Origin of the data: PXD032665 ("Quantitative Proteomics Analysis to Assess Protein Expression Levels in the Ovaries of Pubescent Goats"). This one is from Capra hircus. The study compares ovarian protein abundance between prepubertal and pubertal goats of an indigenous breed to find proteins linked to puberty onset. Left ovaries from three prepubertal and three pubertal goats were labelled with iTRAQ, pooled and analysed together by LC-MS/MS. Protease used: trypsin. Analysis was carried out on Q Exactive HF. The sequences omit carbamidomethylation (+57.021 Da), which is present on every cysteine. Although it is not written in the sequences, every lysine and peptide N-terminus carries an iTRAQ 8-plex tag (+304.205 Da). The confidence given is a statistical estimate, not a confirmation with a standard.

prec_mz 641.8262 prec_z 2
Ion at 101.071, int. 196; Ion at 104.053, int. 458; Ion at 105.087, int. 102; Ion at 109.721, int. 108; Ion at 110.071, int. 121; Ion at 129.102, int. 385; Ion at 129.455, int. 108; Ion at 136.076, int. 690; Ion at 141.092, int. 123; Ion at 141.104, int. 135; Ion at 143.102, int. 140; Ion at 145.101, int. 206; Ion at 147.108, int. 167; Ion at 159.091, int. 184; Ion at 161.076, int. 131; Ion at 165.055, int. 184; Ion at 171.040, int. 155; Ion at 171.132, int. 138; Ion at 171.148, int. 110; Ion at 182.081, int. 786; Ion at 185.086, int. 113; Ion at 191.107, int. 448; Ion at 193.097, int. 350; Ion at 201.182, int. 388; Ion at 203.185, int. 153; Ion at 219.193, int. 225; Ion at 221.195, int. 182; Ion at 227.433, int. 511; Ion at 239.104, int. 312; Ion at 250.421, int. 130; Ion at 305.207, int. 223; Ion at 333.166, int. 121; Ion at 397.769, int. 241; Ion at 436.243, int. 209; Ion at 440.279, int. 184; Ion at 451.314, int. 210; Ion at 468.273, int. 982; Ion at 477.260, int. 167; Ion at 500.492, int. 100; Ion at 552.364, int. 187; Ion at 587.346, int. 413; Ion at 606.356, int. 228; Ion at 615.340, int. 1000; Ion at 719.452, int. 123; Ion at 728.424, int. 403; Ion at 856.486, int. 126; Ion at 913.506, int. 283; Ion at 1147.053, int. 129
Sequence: YFLQGMGY 0.99
Precursor error: +0.6 ppm | Intensity explained: 46% | Cleavages seen: 7 of 7 | Observed mass: 1281.638 Da | Termini: one end was not made by the enzyme | Order taken from the database: none
Peaks accounted for: b2+ at 615.340; b1+ at 468.273; y1+ at 182.081; imm(Y) at 136.076; imm(M) at 104.053; a2+ at 587.346; b3+ at 728.424; y2+ at 239.104; b5+ at 913.506; imm(Q) at 101.071; a1+ at 440.279; b4+ at 856.486